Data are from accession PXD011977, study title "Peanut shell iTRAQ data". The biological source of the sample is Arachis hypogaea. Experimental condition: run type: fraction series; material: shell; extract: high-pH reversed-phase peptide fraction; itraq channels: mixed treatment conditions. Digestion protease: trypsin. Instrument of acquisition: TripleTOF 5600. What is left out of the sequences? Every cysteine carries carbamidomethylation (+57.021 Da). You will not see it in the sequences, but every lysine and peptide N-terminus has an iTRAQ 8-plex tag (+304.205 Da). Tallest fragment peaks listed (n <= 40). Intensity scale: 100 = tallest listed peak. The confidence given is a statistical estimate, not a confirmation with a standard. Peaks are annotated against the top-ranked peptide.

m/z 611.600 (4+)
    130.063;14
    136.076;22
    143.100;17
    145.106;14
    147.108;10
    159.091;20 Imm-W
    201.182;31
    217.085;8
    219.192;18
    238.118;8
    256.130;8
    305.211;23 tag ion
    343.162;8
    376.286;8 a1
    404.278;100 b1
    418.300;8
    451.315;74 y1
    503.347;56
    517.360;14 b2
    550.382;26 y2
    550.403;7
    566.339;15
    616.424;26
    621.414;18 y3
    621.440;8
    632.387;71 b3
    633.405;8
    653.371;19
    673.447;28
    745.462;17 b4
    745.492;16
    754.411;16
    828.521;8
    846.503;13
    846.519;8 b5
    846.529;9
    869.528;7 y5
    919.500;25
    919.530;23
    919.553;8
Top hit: VIDLTPSASSLWTFAVK - 0.99
Modified residues: only the fixed ones
Elemental formula: C100[13C]14H183N25[15N]2O31
Matched intensity: 46%
Cleavages seen: 9 of 16
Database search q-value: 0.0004
Taxon: Arachis hypogaea